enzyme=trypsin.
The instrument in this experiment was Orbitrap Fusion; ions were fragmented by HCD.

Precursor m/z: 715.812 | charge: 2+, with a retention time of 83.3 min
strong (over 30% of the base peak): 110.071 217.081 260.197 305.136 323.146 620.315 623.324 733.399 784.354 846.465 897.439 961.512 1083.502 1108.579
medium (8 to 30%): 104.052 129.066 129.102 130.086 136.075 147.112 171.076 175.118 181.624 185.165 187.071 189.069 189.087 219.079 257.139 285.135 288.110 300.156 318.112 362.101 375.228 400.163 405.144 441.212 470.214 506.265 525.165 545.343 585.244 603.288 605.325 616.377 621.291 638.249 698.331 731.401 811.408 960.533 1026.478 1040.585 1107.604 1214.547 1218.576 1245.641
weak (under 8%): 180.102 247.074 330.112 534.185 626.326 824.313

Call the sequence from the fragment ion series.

The precursor at m/z 715.812, charge 2+, has a neutral mass of 1429.609 Da.

y ladder from the C-terminus, baseline water + proton = 19.018:
y1 147.112: +128.094 = K
y2 260.197: +113.085 = L/I
y3 375.228: +115.031 = D
y4 506.265: +131.037 = M
y5 621.291: +115.026 = D
y6 784.354: +163.063 = Y
y7 897.439: +113.085 = L/I
y8 1026.478: +129.039 = E
y9 1083.502: +57.024 = G
y10 1214.547: +131.045 = M
The gap from the last y ion to the whole peptide (MH+) is 216.07, which corresponds to a gap that could be D + T, or E + S

With a proton (1.007) as the starting point, the b ladder from the N-terminus reads:
b2 217.081: +216.074 = a gap that could be C + L/I, or D + T, or E + S
b4 405.144: +188.063 = a gap that could be G + M, or S + T
b5 534.185: +129.041 = E

These singly charged ions give only part of the sequence: <gap 216.074>MGELYDMDLK. L is written for L/I.

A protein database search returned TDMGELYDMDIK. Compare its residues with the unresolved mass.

TD accounts for the 216.074 gap (calc. 216.075).
Its calculated mass is 1429.611 Da, and the precursor gives 1429.609.

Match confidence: almost certain, 99%
Assigned peaks:
104.052 imm. M
129.102 y1-H2O
130.086 y1-NH3
136.075 imm. Y
147.112 y1
189.087 a2
217.081 b2
260.197 y2
300.156 int GEL
318.112 int MGE
330.112 b3-H2O
362.101 int DMD
375.228 y3
405.144 b4
506.265 y4
525.165 int YDMD
534.185 b5
621.291 y5
784.354 y6
897.439 y7
1026.478 y8
1083.502 y9
1214.547 y10